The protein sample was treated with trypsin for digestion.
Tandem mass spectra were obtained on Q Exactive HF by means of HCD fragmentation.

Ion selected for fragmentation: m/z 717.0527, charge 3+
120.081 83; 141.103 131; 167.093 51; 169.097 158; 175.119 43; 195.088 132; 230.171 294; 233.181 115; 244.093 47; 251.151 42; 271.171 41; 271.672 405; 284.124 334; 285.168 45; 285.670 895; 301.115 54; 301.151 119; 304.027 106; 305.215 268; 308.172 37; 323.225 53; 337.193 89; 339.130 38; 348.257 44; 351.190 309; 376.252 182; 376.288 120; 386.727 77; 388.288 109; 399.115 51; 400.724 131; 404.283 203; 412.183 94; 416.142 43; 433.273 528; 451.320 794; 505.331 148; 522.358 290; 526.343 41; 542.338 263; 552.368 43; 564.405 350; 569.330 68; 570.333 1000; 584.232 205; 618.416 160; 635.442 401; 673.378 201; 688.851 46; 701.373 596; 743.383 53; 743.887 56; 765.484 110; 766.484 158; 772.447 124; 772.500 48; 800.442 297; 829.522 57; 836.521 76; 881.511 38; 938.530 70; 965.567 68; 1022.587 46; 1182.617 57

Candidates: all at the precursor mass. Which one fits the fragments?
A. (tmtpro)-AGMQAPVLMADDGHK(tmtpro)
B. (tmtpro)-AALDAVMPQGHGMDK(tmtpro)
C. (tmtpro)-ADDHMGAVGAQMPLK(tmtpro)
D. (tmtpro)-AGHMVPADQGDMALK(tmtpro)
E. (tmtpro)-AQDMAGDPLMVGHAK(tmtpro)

D, (tmtpro)-AGHMVPADQGDMALK(tmtpro).

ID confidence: confident, 99%
Assignments: 570.333 (b(3)), 285.670 (b(3)++), 451.320 (y(1)), 701.373 (b(4)), 433.273 (b(2)), 635.442 (y(3)), 564.405 (y(2)), 284.124 (PAD internal), 351.190 (b(4)++), 800.442 (b(5)), 305.215 (whole tag), 542.338 (a(3)), 584.232 (PADQGD internal), 673.378 (a(4)), 376.252 (b(1)), 618.416 (y(3)-NH3), 169.097 (PA internal), 766.484 (y(4)), 195.088 (GH internal), 141.103 (PA-CO internal), 400.724 (b(5)++), 772.447 (a(5)), 412.183 (PADQ internal), 938.530 (y(6)), 301.115 (DQG internal), 167.093 (GH-CO internal), 244.093 (DQ internal), 348.257 (a(1)), 416.142 (DQGD internal), 881.511 (y(5))